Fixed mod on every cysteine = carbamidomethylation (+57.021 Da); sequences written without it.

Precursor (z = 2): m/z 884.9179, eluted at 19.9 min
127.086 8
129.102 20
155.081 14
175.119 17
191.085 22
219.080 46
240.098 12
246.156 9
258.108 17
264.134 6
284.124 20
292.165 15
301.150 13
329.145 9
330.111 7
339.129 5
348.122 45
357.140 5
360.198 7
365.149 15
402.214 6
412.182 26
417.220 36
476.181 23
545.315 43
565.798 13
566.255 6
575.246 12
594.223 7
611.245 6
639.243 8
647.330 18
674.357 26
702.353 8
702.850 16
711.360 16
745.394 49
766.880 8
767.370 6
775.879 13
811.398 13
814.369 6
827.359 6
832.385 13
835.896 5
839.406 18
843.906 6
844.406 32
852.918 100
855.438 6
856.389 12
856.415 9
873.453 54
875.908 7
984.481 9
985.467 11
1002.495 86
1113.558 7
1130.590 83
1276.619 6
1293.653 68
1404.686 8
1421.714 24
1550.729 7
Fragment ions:
175.119,y1
246.156,y2
360.198,y3
417.220,y4
545.315,y5
674.357,y6
745.394,y7
873.453,y8
1002.495,y9
1130.590,y10
565.798,y10++
1293.653,y11
647.330,y11++
1421.714,y12
711.360,y12++
775.879,y13++
811.398,y14++
219.080,b2
348.122,b3
476.181,b4
639.243,b5
855.438,y8-H2O
984.481,y9-H2O
985.467,y9-NH3
1113.558,y10-NH3
1276.619,y11-NH3
1404.686,y12-NH3
702.353,y12-H2O++
702.850,y12-NH3++
766.880,y13-H2O++
767.370,y13-NH3++
155.081,b2-CH4SO
284.124,b3-CH4SO
330.111,b3-H2O
412.182,b4-CH4SO
575.246,b5-CH4SO
832.385,b7-CH4SO
191.085,a2
611.245,a5
852.918,prec-CH4SO++
875.908,prec-H2O++
240.098,internal-EQ-H2O
258.108,internal-EQ
292.165,internal-YK
329.145,internal-AEQ
Suggested sequence: M[Oxidation]AEQYKEQAEKGNAR (99%)
Modified residues: oxidation on M1 | Formula: C72H117N23O27S | Monoisotopic mass: 1767.8210 Da | Intensity explained: 85% | Backbone bonds with an ion: 14 of 14

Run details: Material from Homo sapiens was analysed. Experimental condition: clinical group: histologically normal; time: adult; material: gallbladder; extract: basic reversed-phase peptide fractionation; method: basic reversed-phase fractionation, LTQ Orbitrap Elite; fraction: 11. Proteolytic enzyme: trypsin. Frag. method: HCD.